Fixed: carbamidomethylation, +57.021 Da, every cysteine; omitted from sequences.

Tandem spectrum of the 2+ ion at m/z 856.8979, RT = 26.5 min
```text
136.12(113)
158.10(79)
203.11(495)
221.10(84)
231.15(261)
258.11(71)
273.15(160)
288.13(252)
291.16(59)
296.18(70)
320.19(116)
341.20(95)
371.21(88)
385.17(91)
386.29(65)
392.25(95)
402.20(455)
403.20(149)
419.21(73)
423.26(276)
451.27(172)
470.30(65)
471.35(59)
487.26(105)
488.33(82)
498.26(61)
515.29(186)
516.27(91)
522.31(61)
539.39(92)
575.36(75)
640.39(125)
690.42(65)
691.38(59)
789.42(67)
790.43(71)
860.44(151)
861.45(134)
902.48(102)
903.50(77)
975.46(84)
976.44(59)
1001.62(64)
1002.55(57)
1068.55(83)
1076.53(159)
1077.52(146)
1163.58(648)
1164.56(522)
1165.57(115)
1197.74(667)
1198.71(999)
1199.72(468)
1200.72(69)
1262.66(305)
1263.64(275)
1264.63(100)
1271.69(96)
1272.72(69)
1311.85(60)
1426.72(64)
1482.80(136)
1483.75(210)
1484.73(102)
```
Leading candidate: MVGYVSTDGYTFTGSK
Confidence: very strong
Modified residues: none | Formula: C76H113N17O26S | Theoretical neutral mass: 1711.7763 Da | Backbone bonds with an ion: 11 of 15 | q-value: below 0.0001 | Measured neutral mass: 1711.781 Da | Order taken from the database: M1-V2, G9-Y10, G14-K16
Peaks accounted for:
136.12	Y immonium
203.11	a2
231.15	b2
273.15	y3-H2O
288.13	b3
291.16	y3
392.25	y4
423.26	a4
451.27	b4
539.39	y5
640.39	y6
860.44	y8
975.46	y9
976.44	y9 M+1
1076.53	y10
1163.58	y11
1164.56	y11 M+1
1262.66	y12
1263.64	y12 M+1
1482.80	y14

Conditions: The sample was prepared from Nitrosopumilus maritimus SCM1. Experimental condition: strain: SCM1; material: whole cells; medium: trace metal clean medium with 1 mM ammonia. Protease used: trypsin. Acquisition instrument: Orbitrap Fusion. Low-resolution MS/MS; allow 0.5 m/z on fragment masses.